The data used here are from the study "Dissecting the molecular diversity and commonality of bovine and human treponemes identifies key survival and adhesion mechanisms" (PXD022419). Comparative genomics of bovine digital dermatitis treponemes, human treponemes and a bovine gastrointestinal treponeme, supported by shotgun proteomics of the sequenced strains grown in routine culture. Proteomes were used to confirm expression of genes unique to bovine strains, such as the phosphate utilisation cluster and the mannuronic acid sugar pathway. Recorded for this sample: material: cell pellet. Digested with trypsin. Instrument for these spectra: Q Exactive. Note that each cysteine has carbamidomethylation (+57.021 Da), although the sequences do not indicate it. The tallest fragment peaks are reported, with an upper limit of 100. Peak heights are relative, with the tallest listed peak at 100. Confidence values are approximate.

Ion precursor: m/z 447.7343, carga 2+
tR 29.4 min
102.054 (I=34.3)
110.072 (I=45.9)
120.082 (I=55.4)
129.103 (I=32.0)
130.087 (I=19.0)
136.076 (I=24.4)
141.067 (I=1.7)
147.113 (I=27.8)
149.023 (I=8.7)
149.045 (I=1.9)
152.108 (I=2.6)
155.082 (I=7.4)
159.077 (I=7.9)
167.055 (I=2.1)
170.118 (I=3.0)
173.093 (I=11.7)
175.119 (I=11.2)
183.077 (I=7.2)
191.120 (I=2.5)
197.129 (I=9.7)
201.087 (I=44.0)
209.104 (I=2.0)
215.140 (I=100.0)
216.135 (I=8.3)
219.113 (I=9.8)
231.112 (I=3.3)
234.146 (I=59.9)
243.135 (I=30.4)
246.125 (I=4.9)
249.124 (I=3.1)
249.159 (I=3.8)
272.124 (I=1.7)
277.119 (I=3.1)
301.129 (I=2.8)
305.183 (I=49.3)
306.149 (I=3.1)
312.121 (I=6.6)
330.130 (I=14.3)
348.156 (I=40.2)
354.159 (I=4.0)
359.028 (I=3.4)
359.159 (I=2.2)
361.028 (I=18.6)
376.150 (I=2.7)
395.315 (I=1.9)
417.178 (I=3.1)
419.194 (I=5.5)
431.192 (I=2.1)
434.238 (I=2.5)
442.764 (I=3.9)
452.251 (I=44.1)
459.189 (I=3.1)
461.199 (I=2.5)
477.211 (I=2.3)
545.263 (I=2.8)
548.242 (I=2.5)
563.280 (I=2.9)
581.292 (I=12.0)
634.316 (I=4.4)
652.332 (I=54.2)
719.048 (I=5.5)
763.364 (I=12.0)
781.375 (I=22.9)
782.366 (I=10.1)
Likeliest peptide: LEAEFASK (99%)
Molecular formula: C40H63N9O14
Precursor mass error: +5.1 ppm
Intensity explained: 78%
From protein: 2-aminoethylphosphonate--pyruvate transaminase (FUT82_08635, A0A0B7GPP9)
Position in protein: 371-378
Matched peaks: imm E 102.054, imm F 120.082, y1-H2O 129.103, y1-NH3 130.087, internal-AS-H2O 141.067, y1 147.113, internal-AS 159.077, internal-EA-CO 173.093, internal-EA-H2O 183.077, internal-FA-CO 191.120, internal-EA 201.087, a2 215.140, y2-H2O 216.135, internal-FA 219.113, y2 234.146, b2 243.135, internal-EF-CO 249.124, internal-EF 277.119, y3 305.183, internal-EAE-H2O 312.121, internal-EAE 330.130, internal-AEF 348.156, internal-AEFA 419.194, y4-H2O 434.238, y4 452.251, y5-H2O 563.280, y5 581.292, y6-H2O 634.316, y6 652.332, y7-H2O 763.364, y7 781.375